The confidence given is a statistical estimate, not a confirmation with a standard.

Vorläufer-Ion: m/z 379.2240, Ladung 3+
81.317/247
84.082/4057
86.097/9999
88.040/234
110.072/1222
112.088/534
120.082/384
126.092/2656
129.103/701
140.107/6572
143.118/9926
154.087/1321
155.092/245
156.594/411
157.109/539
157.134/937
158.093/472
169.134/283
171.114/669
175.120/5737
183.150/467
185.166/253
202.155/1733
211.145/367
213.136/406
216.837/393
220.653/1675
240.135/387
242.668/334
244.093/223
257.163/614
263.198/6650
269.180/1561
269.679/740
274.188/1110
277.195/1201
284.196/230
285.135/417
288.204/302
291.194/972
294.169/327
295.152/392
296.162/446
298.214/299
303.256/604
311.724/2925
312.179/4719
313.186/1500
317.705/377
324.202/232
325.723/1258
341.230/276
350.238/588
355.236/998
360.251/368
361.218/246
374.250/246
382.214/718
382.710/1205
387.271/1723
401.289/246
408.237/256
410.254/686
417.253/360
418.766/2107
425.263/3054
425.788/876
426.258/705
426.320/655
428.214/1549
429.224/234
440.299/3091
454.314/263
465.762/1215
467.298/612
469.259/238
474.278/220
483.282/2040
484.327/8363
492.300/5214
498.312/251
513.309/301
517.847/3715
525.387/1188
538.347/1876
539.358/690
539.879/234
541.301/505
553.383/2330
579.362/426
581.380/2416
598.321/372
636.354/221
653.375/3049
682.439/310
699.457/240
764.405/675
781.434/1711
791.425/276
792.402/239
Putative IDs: {"GIK[+56.0262]QDLIHR": "90%"}
Calculated monoisotopic mass: 1134.6509 Da
Error: -0.7 ppm
Share of listed intensity explained: 39%
Cleavages seen: 7 of 8
Order not fixed by the main ion series: G1-I2
Identified fragments: y1 at 175.12; y2 at 312.18; y2^2+ at 156.59; y3 at 425.26; y3^2+ at 213.14; y4 at 538.35; y4^2+ at 269.68; y5 at 653.38; y6 at 781.43; y7^2+ at 483.28; b2 at 171.11; b3 at 355.24; b5 at 598.32; y1-H2O at 157.11; y1-NH3 at 158.09; y2-H2O at 294.17; y2-NH3 at 295.15; y3-NH3 at 408.24; y5-NH3 at 636.35; y6-NH3 at 764.41; y6-H2O^2+ at 382.21; y6-NH3^2+ at 382.71; y7-H2O^2+ at 474.28; a2 at 143.12; int(K[+56.0262]QD) at 428.21; int(IK[+56.0262]QD) at 541.30; Imm-L/I at 86.10; Imm-D at 88.04; Imm-H at 110.07; Imm-R-NH3 at 112.09

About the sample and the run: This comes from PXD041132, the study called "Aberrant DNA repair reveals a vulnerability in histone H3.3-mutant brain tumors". The sample material stems from Homo sapiens. Proteolytic enzyme: trypsin. Which instrument and fragmentation? Q Exactive HF and HCD.